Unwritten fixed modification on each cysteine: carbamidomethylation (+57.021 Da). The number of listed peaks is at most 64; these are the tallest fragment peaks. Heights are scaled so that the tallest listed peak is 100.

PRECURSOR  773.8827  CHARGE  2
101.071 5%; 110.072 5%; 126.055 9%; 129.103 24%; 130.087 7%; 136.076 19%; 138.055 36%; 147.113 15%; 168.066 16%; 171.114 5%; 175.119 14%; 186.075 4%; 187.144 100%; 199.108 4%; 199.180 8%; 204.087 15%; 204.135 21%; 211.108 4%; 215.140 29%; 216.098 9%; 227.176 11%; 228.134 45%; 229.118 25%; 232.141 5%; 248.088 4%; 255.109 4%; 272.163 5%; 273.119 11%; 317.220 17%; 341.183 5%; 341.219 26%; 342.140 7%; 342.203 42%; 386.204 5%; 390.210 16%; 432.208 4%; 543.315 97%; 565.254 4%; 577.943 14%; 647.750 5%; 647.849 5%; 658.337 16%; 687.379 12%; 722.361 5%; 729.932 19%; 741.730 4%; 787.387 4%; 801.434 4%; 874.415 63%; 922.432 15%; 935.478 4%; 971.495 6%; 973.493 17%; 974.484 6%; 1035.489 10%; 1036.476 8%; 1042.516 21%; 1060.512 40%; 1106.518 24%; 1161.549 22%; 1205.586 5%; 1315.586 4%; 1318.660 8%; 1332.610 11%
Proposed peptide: TLGNTSVSEDPELGK
Certainty: 99%
Other possibilities: none
PTMs: none; Calculated monoisotopic mass: 1545.7522 Da; Matched intensity: 53%; Bonds covered: 12 of 14; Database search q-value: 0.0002; Protein match: DUF1935 domain-containing protein (Tb10.70.5060, Q38BY4); Residues: 436-450; Species: Trypanosoma brucei
Matched peaks: a2 = 187.14, y5 = 543.32, y8 = 874.42, y10 = 1060.51, b2 = 215.14, y1-H2O = 129.10, y11 = 1161.55, y2 = 204.14, y10-H2O = 1042.52, y3 = 317.22, y9 = 973.49, y6 = 658.34, y1 = 147.11, int. GNT = 273.12, y13 = 1332.61, int. NT = 216.10, y1-NH3 = 130.09, b3 = 272.16, b4 = 386.20, int. LG = 171.11, y13-NH3 = 1315.59, y7 = 787.39, int. GNT-H2O = 255.11

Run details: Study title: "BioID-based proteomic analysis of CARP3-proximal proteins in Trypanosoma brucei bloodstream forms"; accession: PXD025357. The specimen is from Trypanosoma brucei. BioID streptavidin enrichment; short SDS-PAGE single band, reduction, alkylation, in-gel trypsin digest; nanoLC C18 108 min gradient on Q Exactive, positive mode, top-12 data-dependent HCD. Sample conditions: material: cells; time: bloodstream form. Proteins were subjected to digestion with trypsin. Acquisition instrument: Q Exactive. These are deconvoluted peaks, so an ion of higher charge, the precursor included, can appear at its 1+ m/z.